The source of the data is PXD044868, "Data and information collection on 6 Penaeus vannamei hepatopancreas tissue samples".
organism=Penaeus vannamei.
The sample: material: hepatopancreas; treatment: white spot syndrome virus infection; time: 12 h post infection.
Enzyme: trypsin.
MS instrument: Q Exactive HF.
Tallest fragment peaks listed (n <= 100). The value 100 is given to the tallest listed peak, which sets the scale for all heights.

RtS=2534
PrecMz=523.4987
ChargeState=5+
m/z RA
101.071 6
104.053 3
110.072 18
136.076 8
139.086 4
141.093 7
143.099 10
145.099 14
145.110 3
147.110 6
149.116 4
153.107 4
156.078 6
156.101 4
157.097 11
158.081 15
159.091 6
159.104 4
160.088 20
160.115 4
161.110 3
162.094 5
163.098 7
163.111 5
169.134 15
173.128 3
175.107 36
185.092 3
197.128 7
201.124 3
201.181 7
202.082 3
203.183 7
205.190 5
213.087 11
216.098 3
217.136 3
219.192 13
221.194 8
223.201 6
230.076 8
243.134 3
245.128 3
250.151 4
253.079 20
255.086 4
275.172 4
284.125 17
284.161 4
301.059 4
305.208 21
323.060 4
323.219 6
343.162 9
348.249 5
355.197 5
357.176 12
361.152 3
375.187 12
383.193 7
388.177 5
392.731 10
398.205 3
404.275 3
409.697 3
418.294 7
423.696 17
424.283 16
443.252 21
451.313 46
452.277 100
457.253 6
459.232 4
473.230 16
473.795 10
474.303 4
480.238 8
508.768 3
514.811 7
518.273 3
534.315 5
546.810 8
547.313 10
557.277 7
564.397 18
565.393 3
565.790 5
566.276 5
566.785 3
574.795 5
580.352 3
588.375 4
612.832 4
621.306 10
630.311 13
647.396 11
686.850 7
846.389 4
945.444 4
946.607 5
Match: VTDHQGHAVVSQLVPVPDAVLK[+304.2054]
Confidence: strong
Runners-up: none
Elemental formula: C110[13C]7H193N32[15N]O34
Theoretical neutral mass: 2612.4593 Da
Error: -0.8 ppm
Bonds covered: 10 of 21
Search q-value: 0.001
Measured neutral mass: 2612.457 Da
Annotated peaks: immonium Q at 101.071; immonium H at 110.072; a2+ at 173.128; b2+ at 201.124; PDA internal at 284.125; VPDA internal at 383.193; b7++ at 388.177; b8++ at 423.696; y1+ at 451.313; b9++ at 473.230; y6++ at 473.795; y7-NH3++ at 514.811; b11-H2O++ at 557.277; y2+ at 564.397; b11++ at 566.276; b12-H2O++ at 621.306; b12++ at 630.311; b13++ at 686.850; b8+ at 846.389; b9+ at 945.444